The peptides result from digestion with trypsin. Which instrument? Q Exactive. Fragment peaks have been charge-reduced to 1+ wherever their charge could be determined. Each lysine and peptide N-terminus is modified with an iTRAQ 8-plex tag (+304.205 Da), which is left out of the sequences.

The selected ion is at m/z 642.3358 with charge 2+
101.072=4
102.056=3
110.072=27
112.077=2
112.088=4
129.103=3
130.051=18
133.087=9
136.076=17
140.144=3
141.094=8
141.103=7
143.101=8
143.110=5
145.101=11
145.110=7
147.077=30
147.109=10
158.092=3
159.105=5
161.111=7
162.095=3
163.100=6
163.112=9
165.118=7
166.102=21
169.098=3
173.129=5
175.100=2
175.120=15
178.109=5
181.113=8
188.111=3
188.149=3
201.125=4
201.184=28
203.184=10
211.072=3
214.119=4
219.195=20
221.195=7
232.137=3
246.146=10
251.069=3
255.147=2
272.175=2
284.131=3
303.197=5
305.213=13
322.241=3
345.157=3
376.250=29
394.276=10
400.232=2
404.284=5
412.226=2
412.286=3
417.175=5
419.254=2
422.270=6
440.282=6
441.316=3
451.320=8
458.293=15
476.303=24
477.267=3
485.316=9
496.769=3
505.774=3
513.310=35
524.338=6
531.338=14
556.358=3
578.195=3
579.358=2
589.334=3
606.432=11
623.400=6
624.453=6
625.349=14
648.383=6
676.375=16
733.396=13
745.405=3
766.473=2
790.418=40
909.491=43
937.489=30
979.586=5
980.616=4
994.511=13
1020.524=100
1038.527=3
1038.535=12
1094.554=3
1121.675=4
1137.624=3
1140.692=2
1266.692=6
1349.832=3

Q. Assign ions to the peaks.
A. 147.077 (y1), 246.146 (y2), 376.250 (b1), 513.310 (b2), 676.375 (b3), 733.396 (b4), 790.418 (b5), 937.489 (b6), 1038.527 (b7), 130.051 (y1-NH3), 1020.524 (b7-H2O), 485.316 (a2), 648.383 (a3), 909.491 (a6), 173.129 (internal TV-CO), 201.125 (internal TV), 101.072 (imm Q), 110.072 (imm H), 136.076 (imm Y), 305.213 (tag ion)

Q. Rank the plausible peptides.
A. AHYGGFTVQ
Assignment confidence: 0.99

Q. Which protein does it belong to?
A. Fibrinogen beta chain (FGB, P02675), residues 354 to 362.

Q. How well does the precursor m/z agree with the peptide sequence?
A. Theory gives m/z 642.3379; the error is then -3.3 ppm.